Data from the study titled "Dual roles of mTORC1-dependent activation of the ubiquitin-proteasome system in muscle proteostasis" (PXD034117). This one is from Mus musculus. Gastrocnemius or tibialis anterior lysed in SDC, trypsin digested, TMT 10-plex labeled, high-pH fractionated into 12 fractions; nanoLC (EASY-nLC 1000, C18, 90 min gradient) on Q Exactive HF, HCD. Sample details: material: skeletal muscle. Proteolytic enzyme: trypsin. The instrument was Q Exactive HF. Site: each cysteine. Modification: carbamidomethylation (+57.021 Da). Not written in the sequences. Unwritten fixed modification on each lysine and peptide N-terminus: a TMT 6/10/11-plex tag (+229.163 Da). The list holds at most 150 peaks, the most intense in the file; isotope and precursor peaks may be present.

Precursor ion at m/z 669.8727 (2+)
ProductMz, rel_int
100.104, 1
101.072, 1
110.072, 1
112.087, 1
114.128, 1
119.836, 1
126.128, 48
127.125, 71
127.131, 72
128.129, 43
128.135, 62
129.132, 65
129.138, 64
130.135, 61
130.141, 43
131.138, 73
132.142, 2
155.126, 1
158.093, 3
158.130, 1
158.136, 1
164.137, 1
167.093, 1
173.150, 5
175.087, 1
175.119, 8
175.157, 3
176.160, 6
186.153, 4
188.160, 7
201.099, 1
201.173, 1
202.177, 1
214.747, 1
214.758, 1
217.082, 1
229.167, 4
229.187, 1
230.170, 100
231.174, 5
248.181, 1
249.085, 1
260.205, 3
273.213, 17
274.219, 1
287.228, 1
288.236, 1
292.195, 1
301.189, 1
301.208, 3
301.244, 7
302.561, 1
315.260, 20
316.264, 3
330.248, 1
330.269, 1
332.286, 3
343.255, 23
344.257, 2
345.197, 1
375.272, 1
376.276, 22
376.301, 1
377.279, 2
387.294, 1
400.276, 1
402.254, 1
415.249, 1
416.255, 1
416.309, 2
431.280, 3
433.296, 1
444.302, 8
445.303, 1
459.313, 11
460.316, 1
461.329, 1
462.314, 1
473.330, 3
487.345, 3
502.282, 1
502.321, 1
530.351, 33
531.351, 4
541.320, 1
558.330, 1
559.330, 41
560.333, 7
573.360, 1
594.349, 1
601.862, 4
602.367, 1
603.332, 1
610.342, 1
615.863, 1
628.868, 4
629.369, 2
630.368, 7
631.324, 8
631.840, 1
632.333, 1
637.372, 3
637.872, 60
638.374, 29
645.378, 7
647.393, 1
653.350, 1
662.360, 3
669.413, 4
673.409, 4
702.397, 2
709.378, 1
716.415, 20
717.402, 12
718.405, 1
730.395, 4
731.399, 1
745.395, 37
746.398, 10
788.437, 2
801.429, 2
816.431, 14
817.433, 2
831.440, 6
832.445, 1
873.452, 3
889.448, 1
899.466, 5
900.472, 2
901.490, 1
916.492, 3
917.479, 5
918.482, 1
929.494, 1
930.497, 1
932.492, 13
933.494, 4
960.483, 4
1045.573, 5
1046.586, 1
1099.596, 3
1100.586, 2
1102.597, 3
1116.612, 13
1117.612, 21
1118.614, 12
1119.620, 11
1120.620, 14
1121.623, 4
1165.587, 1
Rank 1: LTDADAM[Oxidation]K (0.99)
Elemental formula: C51[13C]8H101N11[15N]2O19S | Calculated monoisotopic mass: 1337.7266 Da | Mass error: +3.1 ppm | Share of listed intensity explained: 80% | Bond coverage: 7 of 7 | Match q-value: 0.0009 | Species: Mus musculus | Stretches of unproven order: none
Annotated peaks: 376.276: y1 | 594.349: y3 | 709.378: y4 | 343.255: b1 | 444.302: b2 | 559.330: b3 | 630.368: b4 | 745.395: b5 | 816.431: b6 | 459.313: y2-CH4SO | 530.351: y3-CH4SO | 645.378: y4-CH4SO | 716.415: y5-CH4SO | 831.440: y6-CH4SO | 932.492: y7-CH4SO | 541.320: b3-H2O | 899.466: b7-CH4SO | 315.260: a1 | 416.309: a2 | 602.367: a4 | 717.402: a5 | 788.437: a6 | 637.872: precursor-CH4SO^2 | 230.170: intact tag | 126.128: reporter | 127.125: reporter | 127.131: reporter | 128.129: reporter | 128.135: reporter | 129.132: reporter | 129.138: reporter | 130.135: reporter | 130.141: reporter | 131.138: reporter | 132.142: reporter M+1 | 231.174: intact tag M+1 | 316.264: a1 M+1 | 344.257: b1 M+1 | 377.279: y1 M+1 | 445.303: b2 M+1 | 460.316: y2-CH4SO M+1 | 531.351: y3-CH4SO M+1 | 560.333: b3 M+1 | 638.374: precursor-CH4SO^2 M+1 | 718.405: a5 M+1 | 746.398: b5 M+1 | 817.433: b6 M+1 | 832.445: y6-CH4SO M+1 | 900.472: b7-CH4SO M+1 | 933.494: y7-CH4SO M+1